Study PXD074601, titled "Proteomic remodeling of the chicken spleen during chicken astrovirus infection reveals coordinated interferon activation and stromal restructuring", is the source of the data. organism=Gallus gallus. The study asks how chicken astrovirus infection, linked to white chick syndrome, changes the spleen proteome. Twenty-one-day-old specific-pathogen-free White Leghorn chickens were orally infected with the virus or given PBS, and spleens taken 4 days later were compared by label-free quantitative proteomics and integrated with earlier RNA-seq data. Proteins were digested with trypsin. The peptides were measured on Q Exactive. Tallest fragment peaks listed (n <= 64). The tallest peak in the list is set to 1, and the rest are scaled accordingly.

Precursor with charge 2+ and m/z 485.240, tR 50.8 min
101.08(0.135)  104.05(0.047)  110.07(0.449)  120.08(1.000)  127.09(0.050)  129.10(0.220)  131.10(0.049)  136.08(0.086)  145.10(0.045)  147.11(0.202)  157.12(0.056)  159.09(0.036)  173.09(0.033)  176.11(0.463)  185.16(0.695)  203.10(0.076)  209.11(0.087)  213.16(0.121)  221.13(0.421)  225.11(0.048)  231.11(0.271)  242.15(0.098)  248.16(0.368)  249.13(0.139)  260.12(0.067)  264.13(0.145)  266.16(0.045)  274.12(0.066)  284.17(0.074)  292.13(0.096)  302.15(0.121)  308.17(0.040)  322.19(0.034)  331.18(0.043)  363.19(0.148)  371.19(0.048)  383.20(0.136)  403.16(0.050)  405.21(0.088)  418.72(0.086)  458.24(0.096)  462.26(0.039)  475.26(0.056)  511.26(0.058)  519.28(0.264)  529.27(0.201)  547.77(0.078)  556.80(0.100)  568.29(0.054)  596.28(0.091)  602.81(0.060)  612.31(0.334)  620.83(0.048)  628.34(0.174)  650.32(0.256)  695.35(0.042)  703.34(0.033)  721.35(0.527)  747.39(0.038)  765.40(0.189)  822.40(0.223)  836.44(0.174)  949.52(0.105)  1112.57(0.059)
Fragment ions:
120.08: imm. F
721.35: y7+
221.13: a2+
231.11: b2-H2O+
519.28: y5+
650.32: y6+
822.40: y8+
147.11: y1+
363.19: y3+
302.15: b3-H2O+
403.16: MGVD internal
104.05: imm. M
145.10: TA-CO internal
462.26: y4+
173.09: TA internal
703.34: y7-H2O+
Possible sequences: {"FTAMGVDTK": "almost certain, 99%"}
PTMs: none; Calculated mass: 968.4637 Da; Share of listed intensity explained: 38%; Backbone bonds with an ion: 7 of 8; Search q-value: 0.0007; Protein's organism: Gallus gallus; Measured neutral mass: 968.465 Da; Termini: one end was not made by the enzyme; Order not shown by the fragments: D7-T8